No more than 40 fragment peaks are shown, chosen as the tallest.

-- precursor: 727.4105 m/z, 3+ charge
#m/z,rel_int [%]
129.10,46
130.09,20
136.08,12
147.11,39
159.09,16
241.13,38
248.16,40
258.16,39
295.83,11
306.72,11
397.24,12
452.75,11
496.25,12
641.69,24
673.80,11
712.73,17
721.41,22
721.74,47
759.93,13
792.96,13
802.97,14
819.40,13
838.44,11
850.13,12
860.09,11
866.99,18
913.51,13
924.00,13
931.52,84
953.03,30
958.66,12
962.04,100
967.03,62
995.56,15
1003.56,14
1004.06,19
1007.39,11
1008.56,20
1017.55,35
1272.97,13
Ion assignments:
147.11  y1 +K
248.16  y2 +T
913.51  y19²⁺
962.04  y20²⁺ +P
641.69  y20³⁺
258.16  b2 +TR
759.93  b16²⁺
866.99  b18²⁺ +LT
931.52  b19²⁺ +E
967.03  b20²⁺ +A
129.10  y1-H2O
130.09  y1-NH3
953.03  y20-H2O²⁺
241.13  b2-NH3
452.75  b10-H2O²⁺
1008.56  b21-H2O²⁺
721.41  precursor-H2O³⁺
721.74  precursor-NH3³⁺
Peptide call: TRPPVAAGATGLAQRALTEATK
Confidence in the match: high
Not ruled out: -
PTMs: none
Formula: C93H162N30O30
Calculated monoisotopic mass: 2179.2073 Da
Matched intensity: 68%
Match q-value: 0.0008
Neutral mass: 2179.210 Da
Order not fixed by the main ion series: T1-R2, P4-A16, L17-T18

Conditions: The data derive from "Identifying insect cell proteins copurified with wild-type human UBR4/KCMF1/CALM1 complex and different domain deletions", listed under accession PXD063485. Sample origin: Trichoplusia ni. Conditions of this sample: strain: High Five cells; material: purified recombinant human UBR4/KCMF1/CALM1 complex with copurified insect proteins; extract: HisTrap affinity and size-exclusion purification. Digestion: trypsin. How were the spectra acquired? On Orbitrap Exploris 480, using HCD.